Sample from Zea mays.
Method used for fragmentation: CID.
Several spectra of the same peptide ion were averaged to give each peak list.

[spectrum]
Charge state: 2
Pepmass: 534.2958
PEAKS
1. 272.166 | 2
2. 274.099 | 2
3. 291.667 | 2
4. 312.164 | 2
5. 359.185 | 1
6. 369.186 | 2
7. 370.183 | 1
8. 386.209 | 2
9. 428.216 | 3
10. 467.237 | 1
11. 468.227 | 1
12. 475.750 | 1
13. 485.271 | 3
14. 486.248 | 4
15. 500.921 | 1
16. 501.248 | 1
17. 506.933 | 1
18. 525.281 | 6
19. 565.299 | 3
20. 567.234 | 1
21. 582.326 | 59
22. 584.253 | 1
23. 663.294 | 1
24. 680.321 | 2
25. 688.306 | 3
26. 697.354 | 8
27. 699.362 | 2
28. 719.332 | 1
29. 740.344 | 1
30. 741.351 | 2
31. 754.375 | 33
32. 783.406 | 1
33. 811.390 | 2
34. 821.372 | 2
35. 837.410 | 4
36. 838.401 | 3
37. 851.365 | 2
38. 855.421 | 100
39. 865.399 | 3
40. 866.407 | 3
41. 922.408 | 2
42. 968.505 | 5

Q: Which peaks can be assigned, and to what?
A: {"y2": 272.166, "int. TGD": 274.099, "y5++": 291.667, "y3-NH3": 369.186, "y3": 386.209, "y8++": 428.216, "y9-H2O++": 475.750, "y4": 485.271, "b5": 486.248, "prec-H2O++": 525.281, "b6-H2O": 565.299, "y5": 582.326, "y6-NH3": 680.321, "y6": 697.354, "y7": 754.375, "y8-H2O": 837.410, "y8-NH3": 838.401, "y8": 855.421, "y9": 968.505}

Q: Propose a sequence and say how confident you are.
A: VITGDPVNPR, 0.99

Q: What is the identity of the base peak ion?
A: m/z 855.421 is due to y8, that is, the last 8 residues (TGDPVNPR), charge 1+.

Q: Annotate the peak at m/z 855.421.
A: The ion y8 accounts for m/z 855.421: the last 8 residues (TGDPVNPR), charge 1+.